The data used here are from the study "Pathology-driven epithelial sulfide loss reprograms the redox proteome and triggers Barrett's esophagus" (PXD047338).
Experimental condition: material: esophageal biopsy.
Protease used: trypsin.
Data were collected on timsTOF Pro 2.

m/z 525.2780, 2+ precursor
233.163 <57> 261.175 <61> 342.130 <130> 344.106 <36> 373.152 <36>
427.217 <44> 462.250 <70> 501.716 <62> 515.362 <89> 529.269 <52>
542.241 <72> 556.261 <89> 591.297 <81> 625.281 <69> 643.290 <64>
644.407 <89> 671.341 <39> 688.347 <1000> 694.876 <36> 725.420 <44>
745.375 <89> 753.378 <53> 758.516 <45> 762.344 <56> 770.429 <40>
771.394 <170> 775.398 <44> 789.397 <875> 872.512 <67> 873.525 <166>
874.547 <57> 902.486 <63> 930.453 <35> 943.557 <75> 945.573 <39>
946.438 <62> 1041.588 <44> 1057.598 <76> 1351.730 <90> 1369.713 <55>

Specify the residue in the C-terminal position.
K, lysine.

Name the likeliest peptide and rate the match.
{"FITPEDLSK": "near certain, 99%"}

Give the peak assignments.
a2 (233.163) | internal PED (342.130) | y4 (462.250) | internal PEDLS (542.241) | y5 (591.297) | y6 (688.347) | y7-H2O (771.394) | y7 (789.397) | y8 (902.486)
Likely interfering peptide: ALEEANADLEVKIR, charge 3, m/z 524.29; its peaks: y4 (515.362) | y5 (644.407) | y7 (872.512) | y8 (943.557) | y9 (1057.598)